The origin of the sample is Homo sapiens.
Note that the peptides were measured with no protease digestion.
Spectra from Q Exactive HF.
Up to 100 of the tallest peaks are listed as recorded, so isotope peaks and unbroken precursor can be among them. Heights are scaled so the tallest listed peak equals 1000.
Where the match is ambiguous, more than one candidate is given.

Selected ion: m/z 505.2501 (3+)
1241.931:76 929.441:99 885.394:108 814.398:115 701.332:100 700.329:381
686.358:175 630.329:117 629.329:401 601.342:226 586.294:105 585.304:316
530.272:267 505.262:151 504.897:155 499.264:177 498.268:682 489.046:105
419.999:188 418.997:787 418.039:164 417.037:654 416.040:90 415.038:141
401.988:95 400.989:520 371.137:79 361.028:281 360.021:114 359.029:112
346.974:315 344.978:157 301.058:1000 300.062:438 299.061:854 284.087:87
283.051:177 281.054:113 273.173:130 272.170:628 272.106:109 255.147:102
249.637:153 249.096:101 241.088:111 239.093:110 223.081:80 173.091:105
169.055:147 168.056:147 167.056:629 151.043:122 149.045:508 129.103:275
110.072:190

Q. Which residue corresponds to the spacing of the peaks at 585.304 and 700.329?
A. With a residue mass of 115.027, aspartate (D) matches the gap of 115.025.

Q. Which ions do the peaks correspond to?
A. y2 +PR at 272.170, y4 +PE at 498.268, y4++ at 249.637, y5 +S at 585.304, y6 +D at 700.329, y8 +GQ at 885.394, b5 at 530.272, b6 +V at 629.329, b7 +G at 686.358, b9 +QD at 929.441, y2-NH3 at 255.147, a6 at 601.342, y2 13C at 273.173, b6 13C at 630.329, y6 13C at 701.332

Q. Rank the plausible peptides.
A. TNRASVGQDSPEPR
How sure: confident

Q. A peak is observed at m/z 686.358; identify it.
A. Peak m/z 686.358 -> b7: the first 7 residues (TNRASVG), charge 1+.

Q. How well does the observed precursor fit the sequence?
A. The calculated m/z is 505.2500, so the error is +0.3 ppm.